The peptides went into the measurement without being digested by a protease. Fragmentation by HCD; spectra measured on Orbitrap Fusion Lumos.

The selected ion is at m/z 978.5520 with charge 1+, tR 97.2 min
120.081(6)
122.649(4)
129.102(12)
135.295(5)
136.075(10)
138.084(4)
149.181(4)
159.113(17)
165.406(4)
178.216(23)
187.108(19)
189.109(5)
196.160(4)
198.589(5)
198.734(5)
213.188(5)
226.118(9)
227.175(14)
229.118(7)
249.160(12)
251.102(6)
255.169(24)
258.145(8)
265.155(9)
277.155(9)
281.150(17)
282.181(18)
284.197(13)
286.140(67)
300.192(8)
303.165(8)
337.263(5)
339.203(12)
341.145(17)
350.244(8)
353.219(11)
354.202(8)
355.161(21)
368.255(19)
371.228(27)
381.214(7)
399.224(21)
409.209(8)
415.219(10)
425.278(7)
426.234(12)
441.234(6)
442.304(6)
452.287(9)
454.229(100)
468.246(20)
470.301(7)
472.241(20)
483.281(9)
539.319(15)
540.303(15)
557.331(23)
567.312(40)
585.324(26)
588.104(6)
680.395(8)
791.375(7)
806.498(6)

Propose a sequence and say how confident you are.
1. SVLDGLLYV (0.99)

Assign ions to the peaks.
immonium Y (136.075), a2+ (159.113), b2+ (187.108), y2+ (281.150), int(GLL) (284.197), int(LDG) (286.140), b3+ (300.192), int(LDGL) (399.224), b4+ (415.219), b5-H2O+ (454.229), b5+ (472.241), a6+ (557.331), b6-H2O+ (567.312), b6+ (585.324), b7-H2O+ (680.395)

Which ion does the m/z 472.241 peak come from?
The signal at m/z 472.241 is annotated b5+: the first 5 residues (SVLDG), charge 1+.